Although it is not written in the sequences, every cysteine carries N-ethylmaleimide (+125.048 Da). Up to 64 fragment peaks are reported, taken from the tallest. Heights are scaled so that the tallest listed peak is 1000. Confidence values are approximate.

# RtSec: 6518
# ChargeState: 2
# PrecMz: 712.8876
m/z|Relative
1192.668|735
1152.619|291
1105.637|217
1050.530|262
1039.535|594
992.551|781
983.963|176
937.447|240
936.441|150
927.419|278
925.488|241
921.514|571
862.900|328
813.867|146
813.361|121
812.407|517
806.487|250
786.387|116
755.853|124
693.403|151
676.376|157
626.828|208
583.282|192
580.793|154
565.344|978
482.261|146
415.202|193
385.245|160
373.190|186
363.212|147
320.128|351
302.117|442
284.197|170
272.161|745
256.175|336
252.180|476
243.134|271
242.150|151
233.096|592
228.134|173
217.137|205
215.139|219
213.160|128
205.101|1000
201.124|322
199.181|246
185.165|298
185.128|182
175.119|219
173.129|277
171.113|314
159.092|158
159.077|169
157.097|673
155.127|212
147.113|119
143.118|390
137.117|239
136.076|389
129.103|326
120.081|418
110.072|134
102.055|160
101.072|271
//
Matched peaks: 155.127 -> y1 +K[Label:13C(6)15N(2)], 565.344 -> y5, 693.403 -> y6 +Q, 806.487 -> y7 +L, 921.514 -> y8 +D, 992.551 -> y9 +A, 1105.637 -> y10 +L, 1192.668 -> y11 +S, 233.096 -> b2 +TM, 320.128 -> b3 +S, 137.117 -> y1-H2O, 676.376 -> y6-NH3, 302.117 -> b3-H2O, 415.202 -> b4-H2O, 205.101 -> a2, 272.161 -> internal SLA, 101.072 -> imm(Q), 102.055 -> imm(E)
Sequence: TMSLADLQPALEK[Label:13C(6)15N(2)] (probable)
Mods: a heavy SILAC label on K13
Molecular formula: C55[13C]6H105N13[15N]2O21S
Calculated mass: 1423.7472 Da
Mass error: +9.4 ppm
Cleavages seen: 8 of 12
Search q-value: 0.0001
Protein: Signal recognition particle receptor subunit alpha homolog (SrpRalpha, Q9U5L1)
Organism: Drosophila melanogaster

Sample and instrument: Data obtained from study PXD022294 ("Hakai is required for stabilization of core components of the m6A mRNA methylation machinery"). Sample source (organism): Drosophila melanogaster. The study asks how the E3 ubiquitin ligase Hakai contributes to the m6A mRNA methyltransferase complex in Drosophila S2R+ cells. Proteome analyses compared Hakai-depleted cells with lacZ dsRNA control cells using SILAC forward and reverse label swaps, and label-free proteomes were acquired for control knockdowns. Cleaved with trypsin. The measurements used Q Exactive Plus as the mass spectrometer and HCD for fragmentation.